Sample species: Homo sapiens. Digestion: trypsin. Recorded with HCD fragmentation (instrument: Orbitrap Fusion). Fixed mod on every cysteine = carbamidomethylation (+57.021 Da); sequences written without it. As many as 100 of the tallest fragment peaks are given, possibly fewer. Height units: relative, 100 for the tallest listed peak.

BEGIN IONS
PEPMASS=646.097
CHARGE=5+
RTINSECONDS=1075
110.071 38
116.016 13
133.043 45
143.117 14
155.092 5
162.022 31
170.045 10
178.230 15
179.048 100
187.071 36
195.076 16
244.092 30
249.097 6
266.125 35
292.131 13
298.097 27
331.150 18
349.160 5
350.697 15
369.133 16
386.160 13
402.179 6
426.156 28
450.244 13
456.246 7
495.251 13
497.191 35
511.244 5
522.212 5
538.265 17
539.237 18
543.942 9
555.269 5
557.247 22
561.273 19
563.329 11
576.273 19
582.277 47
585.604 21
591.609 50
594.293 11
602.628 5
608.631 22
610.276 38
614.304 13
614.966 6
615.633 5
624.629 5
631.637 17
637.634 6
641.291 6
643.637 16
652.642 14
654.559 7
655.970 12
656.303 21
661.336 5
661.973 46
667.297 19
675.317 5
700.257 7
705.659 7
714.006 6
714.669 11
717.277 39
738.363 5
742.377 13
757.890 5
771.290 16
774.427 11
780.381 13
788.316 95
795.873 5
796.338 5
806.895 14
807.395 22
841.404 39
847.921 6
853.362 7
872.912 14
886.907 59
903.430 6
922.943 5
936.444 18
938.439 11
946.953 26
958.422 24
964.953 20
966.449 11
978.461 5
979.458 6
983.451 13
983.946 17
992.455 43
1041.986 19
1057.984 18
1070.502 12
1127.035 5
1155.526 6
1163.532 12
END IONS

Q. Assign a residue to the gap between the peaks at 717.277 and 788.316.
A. A residue mass of 71.037, that of alanine (A), matches the observed gap of 71.039.

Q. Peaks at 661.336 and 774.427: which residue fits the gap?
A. A difference of 113.091 is observed; it matches leucine or isoleucine (L/I), residue mass 113.084.

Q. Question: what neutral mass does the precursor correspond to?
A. It comes to 3225.449 Da, via (m/z − 1.00728) × 5.

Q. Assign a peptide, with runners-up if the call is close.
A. NPHQALLHTANRPEDECVGEGLACHQLC (firm)

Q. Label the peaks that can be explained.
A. {"imm H": 110.071, "imm C(cam)": 133.043, "y1": 179.048, "b2-NH3": 195.076, "int GEG": 244.092, "y2": 292.131, "b3-H2O": 331.150, "b3": 349.160, "int ACH": 369.133, "y3-H2O": 402.179, "int CHQ": 426.156, "int HQAL": 450.244, "b8²⁺": 456.246, "int ACHQ": 497.191, "y4-H2O": 539.237, "y4": 557.247, "b16³⁺": 608.631, "b6": 661.336, "b17³⁺": 661.973, "y5-NH3": 700.257, "b19³⁺": 714.006, "y5": 717.277, "y6-NH3": 771.290, "b7": 774.427, "y6": 788.316, "b15²⁺": 847.921, "b16-H2O²⁺": 903.430, "y8": 958.422, "b17-H2O²⁺": 983.451, "b17-NH3²⁺": 983.946, "b17²⁺": 992.455, "b18²⁺": 1041.986, "b19²⁺": 1070.502, "b21²⁺": 1163.532}